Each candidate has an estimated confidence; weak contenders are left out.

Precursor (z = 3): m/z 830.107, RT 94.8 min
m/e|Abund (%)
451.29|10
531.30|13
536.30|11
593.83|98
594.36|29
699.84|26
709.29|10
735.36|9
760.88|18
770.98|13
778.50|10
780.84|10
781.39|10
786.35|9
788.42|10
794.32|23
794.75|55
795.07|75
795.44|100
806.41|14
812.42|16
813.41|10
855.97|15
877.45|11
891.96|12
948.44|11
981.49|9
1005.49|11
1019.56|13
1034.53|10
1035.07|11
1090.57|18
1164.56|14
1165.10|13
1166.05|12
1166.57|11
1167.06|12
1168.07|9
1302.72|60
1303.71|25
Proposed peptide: (tmtpro)-DRVLPGEDPDAAAVLEDVFR
Reliability: 99%
PTMs: a TMTpro tag on the N-terminus
Elemental formula: C103[13C]7H175N27[15N]2O36
Monoisotopic mass: 2487.2930 Da
Explained intensity: 42%
Backbone bonds with an ion: 10 of 19
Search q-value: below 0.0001
Precursor neutral mass: 2487.299 Da
Labelled peaks: 536.30 y4, 593.83 b8++, 699.84 b10++, 709.29 y13++, 735.36 b11++, 770.98 b12++, 778.50 y6, 788.42 b4, 806.41 b13++, 855.97 b14++, 877.45 y7, 948.44 y8, 1019.56 y9, 1034.53 b17++, 1090.57 y10, 1302.72 y12, 1303.71 y12 iso1

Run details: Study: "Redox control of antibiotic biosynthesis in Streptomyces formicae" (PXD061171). Species sampled: Streptomyces formicae. The study examines how the formicamycin biosynthetic gene cluster in Streptomyces formicae is regulated by its pathway-specific regulators, including the redox-sensitive MarR-family repressor ForJ. Whole-cell proteomics compared wild type with a forJ deletion mutant grown on solid medium, using TMT16plex multiplexing with high-pH reversed-phase fractionation. Experimental condition: material: whole-cell biomass; medium: SFM agar; time: 5 days growth. Digestion of the proteins employed trypsin. Spectra were recorded on Orbitrap Eclipse using CID fragmentation. Fragments were measured at unit resolution, so match them within 0.5 m/z.